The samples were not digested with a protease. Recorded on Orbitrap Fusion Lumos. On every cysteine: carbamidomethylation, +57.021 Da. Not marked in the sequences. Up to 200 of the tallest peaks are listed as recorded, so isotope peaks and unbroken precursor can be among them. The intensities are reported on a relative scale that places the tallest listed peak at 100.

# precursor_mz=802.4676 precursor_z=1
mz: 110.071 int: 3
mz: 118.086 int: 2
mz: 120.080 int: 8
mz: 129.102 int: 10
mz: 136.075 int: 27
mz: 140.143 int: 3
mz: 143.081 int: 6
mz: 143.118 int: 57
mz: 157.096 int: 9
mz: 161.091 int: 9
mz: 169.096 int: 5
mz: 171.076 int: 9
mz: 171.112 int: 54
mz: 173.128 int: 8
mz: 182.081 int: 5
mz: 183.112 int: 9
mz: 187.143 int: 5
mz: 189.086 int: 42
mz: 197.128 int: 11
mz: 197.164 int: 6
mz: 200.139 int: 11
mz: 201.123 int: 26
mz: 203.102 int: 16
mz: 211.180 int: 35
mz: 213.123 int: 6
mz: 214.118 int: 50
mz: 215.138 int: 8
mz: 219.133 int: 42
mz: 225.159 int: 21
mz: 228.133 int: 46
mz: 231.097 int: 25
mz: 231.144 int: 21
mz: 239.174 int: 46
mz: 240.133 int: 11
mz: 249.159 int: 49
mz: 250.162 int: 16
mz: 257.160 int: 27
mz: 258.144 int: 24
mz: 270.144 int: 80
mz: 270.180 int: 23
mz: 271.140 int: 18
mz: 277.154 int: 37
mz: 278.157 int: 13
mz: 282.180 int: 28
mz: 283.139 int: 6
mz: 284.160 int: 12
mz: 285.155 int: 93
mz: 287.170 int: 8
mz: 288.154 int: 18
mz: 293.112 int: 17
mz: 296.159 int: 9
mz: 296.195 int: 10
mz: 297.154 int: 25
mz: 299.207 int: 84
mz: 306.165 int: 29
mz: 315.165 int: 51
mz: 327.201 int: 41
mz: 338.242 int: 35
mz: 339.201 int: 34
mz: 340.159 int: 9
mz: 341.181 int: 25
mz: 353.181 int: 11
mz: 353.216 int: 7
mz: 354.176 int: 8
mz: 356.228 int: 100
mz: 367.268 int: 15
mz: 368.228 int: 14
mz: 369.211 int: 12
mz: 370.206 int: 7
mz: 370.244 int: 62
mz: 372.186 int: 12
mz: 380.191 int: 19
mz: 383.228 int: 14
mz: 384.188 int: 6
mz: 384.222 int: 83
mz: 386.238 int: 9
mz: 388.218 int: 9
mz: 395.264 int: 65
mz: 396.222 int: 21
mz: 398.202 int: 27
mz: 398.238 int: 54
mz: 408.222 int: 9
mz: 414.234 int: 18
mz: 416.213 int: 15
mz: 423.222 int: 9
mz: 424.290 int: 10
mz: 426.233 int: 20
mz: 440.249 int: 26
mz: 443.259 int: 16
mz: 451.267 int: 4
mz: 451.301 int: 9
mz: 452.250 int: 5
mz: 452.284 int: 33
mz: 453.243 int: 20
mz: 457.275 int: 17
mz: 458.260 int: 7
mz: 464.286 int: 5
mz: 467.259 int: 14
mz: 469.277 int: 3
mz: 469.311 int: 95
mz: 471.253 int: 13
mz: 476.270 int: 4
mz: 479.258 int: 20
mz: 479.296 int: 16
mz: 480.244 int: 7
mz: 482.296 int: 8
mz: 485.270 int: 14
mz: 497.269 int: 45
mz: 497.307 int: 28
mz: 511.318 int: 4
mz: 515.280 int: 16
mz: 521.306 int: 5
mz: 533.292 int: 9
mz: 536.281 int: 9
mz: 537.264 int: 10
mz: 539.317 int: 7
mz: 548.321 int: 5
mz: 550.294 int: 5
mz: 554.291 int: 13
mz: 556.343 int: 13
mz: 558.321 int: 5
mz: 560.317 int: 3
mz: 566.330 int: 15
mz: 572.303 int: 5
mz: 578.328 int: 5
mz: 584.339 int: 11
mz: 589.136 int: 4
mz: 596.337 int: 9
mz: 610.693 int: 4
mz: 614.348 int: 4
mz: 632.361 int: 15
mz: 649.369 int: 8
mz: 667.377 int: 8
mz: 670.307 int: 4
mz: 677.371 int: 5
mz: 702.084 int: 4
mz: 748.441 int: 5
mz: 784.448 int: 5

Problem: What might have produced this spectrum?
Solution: GIVGGLSTV (prob. 98%)

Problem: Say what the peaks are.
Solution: 118.09: y1, 219.13: y2, 306.17: y3, 476.27: y5, 533.29: y6, 632.36: y7, 171.11: b2, 270.18: b3, 327.20: b4, 384.22: b5, 497.31: b6, 584.34: b7, 201.12: y2-H2O, 288.15: y3-H2O, 458.26: y5-H2O, 515.28: y6-H2O, 614.35: y7-H2O, 479.30: b6-H2O, 566.33: b7-H2O, 667.38: b8-H2O, 143.12: a2, 299.21: a4, 356.23: a5, 469.31: a6, 556.34: a7, 784.45: prec-H2O